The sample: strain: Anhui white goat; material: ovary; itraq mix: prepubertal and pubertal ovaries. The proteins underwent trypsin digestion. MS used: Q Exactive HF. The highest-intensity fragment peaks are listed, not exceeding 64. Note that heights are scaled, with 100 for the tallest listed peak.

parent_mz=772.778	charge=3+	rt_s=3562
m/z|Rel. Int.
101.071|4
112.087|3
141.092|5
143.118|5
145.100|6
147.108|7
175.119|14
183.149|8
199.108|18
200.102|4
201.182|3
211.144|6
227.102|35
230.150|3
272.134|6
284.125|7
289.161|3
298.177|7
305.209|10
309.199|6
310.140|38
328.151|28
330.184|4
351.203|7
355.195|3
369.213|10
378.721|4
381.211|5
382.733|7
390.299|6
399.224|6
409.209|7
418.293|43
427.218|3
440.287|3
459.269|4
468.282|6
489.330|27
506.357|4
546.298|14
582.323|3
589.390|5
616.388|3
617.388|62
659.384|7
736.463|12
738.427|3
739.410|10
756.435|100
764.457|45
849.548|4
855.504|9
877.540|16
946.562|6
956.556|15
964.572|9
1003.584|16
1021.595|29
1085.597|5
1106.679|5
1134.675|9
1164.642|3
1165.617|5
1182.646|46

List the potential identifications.
(itraq8)-IAQFLSGIPETVPLSAVNR
Match confidence: 0.99

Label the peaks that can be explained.
101.071 = imm Q, 112.087 = imm R-17, 175.119 = y1, 183.149 = int IP-28, 199.108 = int PE-28, 200.102 = int AQ, 211.144 = int IP, 227.102 = int PE, 272.134 = y2-17, 289.161 = y2, 298.177 = int TVP, 305.209 = whole tag, 310.140 = int PET-18, 328.151 = int PET, 355.195 = int SGIP, 369.213 = int PLSA, 378.721 = y7^2+, 390.299 = a1, 418.293 = b1, 427.218 = int PETV, 459.269 = y4, 468.282 = int PLSAV, 489.330 = b2, 546.298 = y5, 582.323 = int PLSAVN, 589.390 = a3, 617.388 = b3, 659.384 = y6, 736.463 = a4, 738.427 = y7-18, 739.410 = y7-17, 756.435 = y7, 764.457 = b4, 849.548 = a5, 855.504 = y8, 877.540 = b5, 946.562 = b6-18, 956.556 = y9, 964.572 = b6, 1003.584 = b7-18, 1021.595 = b7, 1085.597 = y10, 1106.679 = a8, 1134.675 = b8, 1164.642 = y11-18, 1165.617 = y11-17, 1182.646 = y11

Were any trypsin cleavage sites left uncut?
No missed cleavages.